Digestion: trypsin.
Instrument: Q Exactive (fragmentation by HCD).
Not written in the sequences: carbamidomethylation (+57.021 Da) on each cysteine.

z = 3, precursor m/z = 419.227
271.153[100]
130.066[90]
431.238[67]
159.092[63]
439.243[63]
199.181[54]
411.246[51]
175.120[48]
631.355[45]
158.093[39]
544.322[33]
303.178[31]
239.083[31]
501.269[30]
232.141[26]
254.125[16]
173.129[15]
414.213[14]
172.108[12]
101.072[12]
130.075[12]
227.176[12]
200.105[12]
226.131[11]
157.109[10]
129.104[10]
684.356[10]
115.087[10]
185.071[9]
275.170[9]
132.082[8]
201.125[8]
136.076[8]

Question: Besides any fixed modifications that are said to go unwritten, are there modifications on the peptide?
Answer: No, nothing to report.

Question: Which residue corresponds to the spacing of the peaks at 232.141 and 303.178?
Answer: Peak-to-peak difference 71.037; matches alanine (A), residue mass 71.037.

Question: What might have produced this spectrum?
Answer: RNPAWSLQAGR
Posterior probability: 99%
Other contenders: -

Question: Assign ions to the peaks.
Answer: 101.07 -> imm Q, 157.11 -> y1-H2O+, 158.09 -> y1-NH3+, 159.09 -> imm W, 172.11 -> int(QA-CO), 173.13 -> int(SL-CO), 175.12 -> y1+, 200.11 -> int(QA), 201.13 -> int(SL), 232.14 -> y2+, 254.13 -> b2-NH3+, 271.15 -> b2+, 303.18 -> y3+, 411.25 -> a4+, 414.21 -> y4-NH3+, 431.24 -> y4+, 439.24 -> b4+, 544.32 -> y5+, 631.36 -> y6+

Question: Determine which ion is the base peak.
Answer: Peak m/z 271.153 -> b2+: the first 2 residues (RN), charge 1+.